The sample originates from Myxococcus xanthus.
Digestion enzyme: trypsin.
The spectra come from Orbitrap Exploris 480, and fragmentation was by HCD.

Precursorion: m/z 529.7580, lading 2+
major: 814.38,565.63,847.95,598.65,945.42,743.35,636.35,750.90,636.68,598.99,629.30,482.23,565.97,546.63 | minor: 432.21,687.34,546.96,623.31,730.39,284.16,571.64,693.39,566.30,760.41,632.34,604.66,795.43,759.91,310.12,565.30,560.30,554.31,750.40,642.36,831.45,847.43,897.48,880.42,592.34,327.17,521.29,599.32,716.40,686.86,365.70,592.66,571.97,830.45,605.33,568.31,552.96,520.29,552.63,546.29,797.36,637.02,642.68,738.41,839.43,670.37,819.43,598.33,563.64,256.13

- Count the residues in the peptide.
  9 residues long.

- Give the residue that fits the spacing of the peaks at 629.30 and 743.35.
  A gap of 114.05 fits asparagine (N), residue mass 114.04.

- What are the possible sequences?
  IMANFGYSR, very high, 99%

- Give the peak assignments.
  y4 482.23, y5 629.30, y6 743.35, b7 797.36, y7 814.38, y8 945.42

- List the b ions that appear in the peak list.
  b7.

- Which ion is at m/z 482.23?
  m/z 482.23 is due to y4, that is, the last 4 residues (GYSR), charge 1+.

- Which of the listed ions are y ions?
  y4, y5, y6, y7 and y8.

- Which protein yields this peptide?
  RNA methyltransferase (BHS09_09920, A0AAE6KRI1), residues 26 to 34 (shared; other genes: 1).